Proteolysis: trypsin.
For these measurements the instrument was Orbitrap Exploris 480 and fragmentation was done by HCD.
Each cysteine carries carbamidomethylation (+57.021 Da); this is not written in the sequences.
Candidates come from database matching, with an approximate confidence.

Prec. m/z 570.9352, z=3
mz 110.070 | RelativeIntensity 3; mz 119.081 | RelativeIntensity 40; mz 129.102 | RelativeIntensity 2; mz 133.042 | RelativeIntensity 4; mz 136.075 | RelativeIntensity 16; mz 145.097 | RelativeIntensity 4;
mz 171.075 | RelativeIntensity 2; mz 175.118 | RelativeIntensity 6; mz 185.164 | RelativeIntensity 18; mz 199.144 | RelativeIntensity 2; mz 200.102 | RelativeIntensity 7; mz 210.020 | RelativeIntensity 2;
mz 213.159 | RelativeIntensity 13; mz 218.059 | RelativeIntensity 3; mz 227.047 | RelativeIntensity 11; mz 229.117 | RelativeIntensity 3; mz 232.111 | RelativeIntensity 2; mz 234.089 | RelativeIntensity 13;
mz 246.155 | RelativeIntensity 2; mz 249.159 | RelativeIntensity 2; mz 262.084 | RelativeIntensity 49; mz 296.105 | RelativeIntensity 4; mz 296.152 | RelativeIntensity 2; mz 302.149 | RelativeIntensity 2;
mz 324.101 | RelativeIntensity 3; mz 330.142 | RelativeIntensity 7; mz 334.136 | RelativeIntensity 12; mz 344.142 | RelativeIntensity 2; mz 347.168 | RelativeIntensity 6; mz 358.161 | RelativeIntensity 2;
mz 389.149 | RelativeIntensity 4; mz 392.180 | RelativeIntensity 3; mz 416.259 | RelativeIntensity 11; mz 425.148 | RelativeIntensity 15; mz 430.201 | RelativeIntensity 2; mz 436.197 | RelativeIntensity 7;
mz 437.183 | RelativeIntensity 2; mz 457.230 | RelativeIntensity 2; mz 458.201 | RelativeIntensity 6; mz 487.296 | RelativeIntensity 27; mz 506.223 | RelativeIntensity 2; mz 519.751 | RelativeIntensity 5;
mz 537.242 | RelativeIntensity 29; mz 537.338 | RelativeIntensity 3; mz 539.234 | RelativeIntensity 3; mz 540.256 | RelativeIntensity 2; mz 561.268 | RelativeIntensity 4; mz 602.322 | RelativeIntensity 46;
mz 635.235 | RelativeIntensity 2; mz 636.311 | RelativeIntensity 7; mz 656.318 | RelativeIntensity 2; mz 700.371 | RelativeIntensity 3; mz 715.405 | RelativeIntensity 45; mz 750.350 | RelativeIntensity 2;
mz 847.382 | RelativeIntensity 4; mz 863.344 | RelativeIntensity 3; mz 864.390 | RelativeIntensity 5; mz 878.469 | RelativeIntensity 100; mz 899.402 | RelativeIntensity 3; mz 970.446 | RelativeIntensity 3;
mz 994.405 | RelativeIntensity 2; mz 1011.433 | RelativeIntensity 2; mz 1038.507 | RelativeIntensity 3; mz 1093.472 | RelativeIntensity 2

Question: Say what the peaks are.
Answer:
175.118: y(1)+ +R
436.197: y(3)+ +CT
537.242: y(4)+ +T
636.311: y(5)+ +V
750.350: y(6)+ +N
864.390: y(7)+ +N
1011.433: y(8)+ +M[Oxidation]
506.223: y(8)++
213.159: b(2)+ +LV
700.371: b(6)+
847.382: y(7)-NH3+
994.405: y(8)-NH3+
1093.472: y(9)-NH3+
185.164: a(2)+
133.042: imm C(cam)

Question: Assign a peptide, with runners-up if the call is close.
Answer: LVVECVM[Oxidation]NNVTCTR (confidence 99%)

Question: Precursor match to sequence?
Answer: By calculation the m/z is 570.9372, which means an error of -3.6 ppm.

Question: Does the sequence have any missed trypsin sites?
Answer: None present.